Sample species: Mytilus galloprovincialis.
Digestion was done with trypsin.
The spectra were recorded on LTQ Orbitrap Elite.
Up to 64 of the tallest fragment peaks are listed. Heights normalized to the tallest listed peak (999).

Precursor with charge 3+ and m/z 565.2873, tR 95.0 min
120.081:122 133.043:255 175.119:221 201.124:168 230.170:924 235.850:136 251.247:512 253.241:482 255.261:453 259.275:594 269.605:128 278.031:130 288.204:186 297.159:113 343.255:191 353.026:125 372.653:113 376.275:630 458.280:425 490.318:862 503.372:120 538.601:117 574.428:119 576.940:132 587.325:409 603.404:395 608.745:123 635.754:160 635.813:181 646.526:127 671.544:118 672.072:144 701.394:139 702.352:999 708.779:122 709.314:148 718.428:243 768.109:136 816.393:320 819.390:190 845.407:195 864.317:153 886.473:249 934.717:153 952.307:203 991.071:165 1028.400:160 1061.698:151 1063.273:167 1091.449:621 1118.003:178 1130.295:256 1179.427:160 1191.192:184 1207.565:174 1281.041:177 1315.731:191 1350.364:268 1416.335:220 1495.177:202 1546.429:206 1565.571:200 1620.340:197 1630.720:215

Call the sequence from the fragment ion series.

The precursor is at m/z 565.2873, its charge is 3+, and its neutral mass is 1692.840 Da.

y fragments, read from the C-terminus, starting with one water and one proton (19.018):
y1 376.275: +357.257 = K(+229.16)
y2 490.318: +114.043 = N
y3 603.404: +113.086 = L/I
y4 718.428: +115.024 = D
Step from the last y ion to MH+: 975.42 = an unassigned stretch

b series, read from the N-terminus, starting from a proton (1.007):
b1 343.255: +342.248 = L/I with the terminal +229.16
b2 458.280: +115.025 = D
b3 587.325: +129.045 = E
b4 702.352: +115.027 = D
b5 816.393: +114.041 = N
b7 1091.449: +275.056 = possibly C(+57.02) + D (order not shown)
Going from the last b ion to the whole peptide (MH+ minus water): 584.39 = an unassigned stretch

b 816.393 plus y 718.428 differs from the neutral mass plus two protons by 160.03 = C(+57.02)

Spectrum assigned to [TMT6plex]-LDEDNC[Carbamidomethyl]DLNK[TMT6plex] (calc. 1692.839 Da). Note that the steps do not separate L from I.

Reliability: very strong, 99%
Annotated peaks: 133.04 immonium C(cam), 230.17 whole tag, 343.26 b1, 376.28 y1, 458.28 b2, 490.32 y2, 587.33 b3, 603.40 y3, 702.35 b4, 718.43 y4, 816.39 b5, 1091.45 b7